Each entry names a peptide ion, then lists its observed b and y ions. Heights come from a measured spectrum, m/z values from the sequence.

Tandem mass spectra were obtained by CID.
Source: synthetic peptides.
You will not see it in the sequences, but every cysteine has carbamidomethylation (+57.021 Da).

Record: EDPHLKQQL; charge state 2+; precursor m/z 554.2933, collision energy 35
(240.098, 8) [b4++]
(245.077, 8) [b2]
(258.661, 1) [y4++]
(260.160, 11) [y2]
(296.640, 1) [b5++]
(342.130, 1) [b3]
(360.687, 1) [b6++]
(383.732, 38) [y6++]
(424.717, 10) [b7++]
(432.259, 1000) [y7++]
(488.746, 72) [b8++]
(489.772, 31) [y8++]
(516.314, 70) [y4]
(592.273, 45) [b5]
(629.398, 65) [y5]
(720.367, 12) [b6]
(766.457, 11) [y6]
(848.426, 7) [b7]
(863.510, 19) [y7]
(976.485, 1) [b8]
(978.537, 2) [y8]

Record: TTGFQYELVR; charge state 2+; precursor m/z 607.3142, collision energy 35
(175.119, 54) [y1]
(203.103, 123) [b2]
(260.124, 32) [b3]
(274.187, 94) [y2]
(387.271, 152) [y3]
(404.222, 47) [y6++]
(407.193, 95) [b4]
(477.756, 20) [y7++]
(506.267, 94) [y8++]
(516.314, 216) [y4]
(535.251, 124) [b5]
(556.790, 159) [y9++]
(679.377, 562) [y5]
(698.314, 64) [b6]
(807.436, 546) [y6]
(827.357, 52) [b7]
(940.441, 63) [b8]
(954.504, 164) [y7]
(1011.526, 1000) [y8]
(1039.510, 105) [b9]
(1112.573, 9) [y9]

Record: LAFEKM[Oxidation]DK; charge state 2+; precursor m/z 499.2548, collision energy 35
(147.113, 26) [y1]
(185.128, 85) [b2]
(262.140, 12) [y2]
(269.139, 6) [y4++]
(295.171, 2) [b5++]
(332.197, 26) [b3]
(407.194, 1000) [y6++]
(409.175, 47) [y3]
(426.202, 12) [b7++]
(442.713, 419) [y7++]
(461.239, 36) [b4]
(537.270, 140) [y4]
(589.334, 15) [b5]
(666.313, 141) [y5]
(736.370, 8) [b6]
(813.381, 333) [y6]
(851.397, 117) [b7]
(884.418, 57) [y7]

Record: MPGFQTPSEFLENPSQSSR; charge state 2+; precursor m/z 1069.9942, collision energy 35
(349.183, 23) [y3]
(433.190, 23) [b4]
(477.242, 14) [y4]
(509.252, 1) [y9++]
(561.249, 66) [b5]
(564.274, 22) [y5]
(647.307, 2) [y11++]
(661.326, 449) [y6]
(662.297, 196) [b6]
(690.823, 2) [y12++]
(739.350, 30) [y13++]
(759.349, 11) [b7]
(775.369, 371) [y7]
(789.873, 23) [y14++]
(846.381, 10) [b8]
(853.903, 9) [y15++]
(904.412, 192) [y8]
(975.424, 46) [b9]
(1017.496, 172) [y9]
(1122.492, 36) [b10]
(1164.564, 201) [y10]
(1235.577, 47) [b11]
(1293.607, 54) [y11]
(1364.619, 126) [b12]
(1380.639, 45) [y12]
(1477.692, 1000) [y13]
(1478.662, 720) [b13]
(1575.715, 5) [b14]
(1578.740, 316) [y14]
(1662.747, 8) [b15]
(1706.798, 79) [y15]
(1790.805, 21) [b16]
(1853.866, 7) [y16]
(1877.837, 6) [b17]
(1910.888, 34) [y17]
(1964.870, 9) [b18]

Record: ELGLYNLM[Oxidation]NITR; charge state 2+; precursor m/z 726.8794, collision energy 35
(243.134, 17) [b2]
(276.167, 196) [y2]
(300.155, 44) [b3]
(382.210, 4) [y6++]
(389.251, 69) [y3]
(413.239, 54) [b4]
(439.232, 5) [y7++]
(503.294, 345) [y4]
(520.763, 164) [y8++]
(576.303, 80) [b5]
(577.305, 76) [y9++]
(605.816, 281) [y10++]
(650.329, 487) [y5]
(662.358, 39) [y11++]
(690.346, 50) [b6]
(763.413, 354) [y6]
(803.430, 40) [b7]
(877.456, 1000) [y7]
(950.465, 45) [b8]
(1040.519, 996) [y8]
(1064.508, 15) [b9]
(1153.603, 42) [y9]
(1177.592, 84) [b10]
(1210.625, 131) [y10]
(1278.640, 47) [b11]
(1323.709, 1) [y11]

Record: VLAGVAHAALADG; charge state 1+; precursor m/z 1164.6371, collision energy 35
(341.218, 1) [b4]
(375.187, 1) [y4]
(440.287, 6) [b5]
(446.225, 5) [y5]
(511.324, 20) [b6]
(517.262, 7) [y6]
(648.383, 213) [b7]
(654.321, 147) [y7]
(719.420, 469) [b8]
(725.358, 76) [y8]
(790.457, 631) [b9]
(824.426, 12) [y9]
(881.448, 76) [y10]
(903.541, 1000) [b10]
(952.485, 96) [y11]
(974.578, 982) [b11]
(1065.569, 13) [y12]
(1089.605, 976) [b12]

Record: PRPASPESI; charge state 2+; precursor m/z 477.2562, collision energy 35
(211.629, 5) [b4++]
(219.134, 285) [y2]
(254.161, 272) [b2]
(255.145, 28) [b5++]
(303.672, 26) [b6++]
(348.177, 5) [y3]
(351.214, 2) [b3]
(368.193, 137) [b7++]
(411.709, 1000) [b8++]
(422.251, 102) [b4]
(428.730, 6) [y8++]
(445.229, 393) [y4]
(509.283, 417) [b5]
(532.261, 57) [y5]
(606.336, 7) [b6]
(700.351, 249) [y7]
(735.378, 548) [b7]
(822.410, 102) [b8]
(856.452, 4) [y8]

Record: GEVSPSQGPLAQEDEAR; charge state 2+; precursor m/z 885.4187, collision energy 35
(246.156, 1) [y2]
(286.140, 7) [b3]
(373.172, 28) [b4]
(375.199, 33) [y3]
(466.228, 4) [y8++]
(470.225, 6) [b5]
(490.226, 35) [y4]
(514.754, 5) [y9++]
(543.265, 3) [y10++]
(557.257, 11) [b6]
(607.294, 27) [y11++]
(619.268, 83) [y5]
(650.810, 34) [y12++]
(685.315, 86) [b7]
(699.336, 1000) [y13++]
(742.852, 535) [y14++]
(747.327, 161) [y6]
(792.387, 95) [y15++]
(818.364, 136) [y7]
(839.389, 3) [b9]
(856.908, 3) [y16++]
(931.448, 5) [y8]
(952.473, 37) [b10]
(1023.511, 74) [b11]
(1028.501, 185) [y9]
(1085.522, 427) [y10]
(1151.569, 39) [b12]
(1213.581, 49) [y11]
(1280.612, 22) [b13]
(1300.613, 33) [y12]
(1395.639, 26) [b14]
(1397.666, 181) [y13]
(1484.698, 24) [y14]
(1524.681, 21) [b15]
(1583.766, 1) [y15]
(1595.718, 20) [b16]

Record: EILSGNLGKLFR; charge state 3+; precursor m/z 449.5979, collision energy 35
(175.119, 10) [y1]
(218.139, 4) [y3++]
(243.134, 25) [b2]
(282.187, 10) [y4++]
(310.698, 84) [y5++]
(322.187, 58) [y2]
(356.218, 4) [b3]
(367.240, 45) [y6++]
(424.261, 33) [y7++]
(435.271, 68) [y3]
(443.250, 14) [b4]
(452.772, 87) [y8++]
(456.761, 1) [b9++]
(496.288, 1000) [y9++]
(500.271, 2) [b5]
(552.830, 265) [y10++]
(563.366, 11) [y4]
(586.837, 4) [b11++]
(609.372, 2) [y11++]
(620.388, 49) [y5]
(727.398, 1) [b7]
(733.472, 9) [y6]

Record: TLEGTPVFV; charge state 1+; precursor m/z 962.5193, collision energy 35
(344.182, 70) [b3]
(364.223, 3) [y3]
(401.203, 10) [b4]
(461.276, 1000) [y4]
(502.251, 99) [b5]
(562.324, 31) [y5]
(599.304, 17) [b6]
(619.345, 63) [y6]
(698.372, 251) [b7]
(748.388, 166) [y7]
(845.440, 375) [b8]
(861.472, 6) [y8]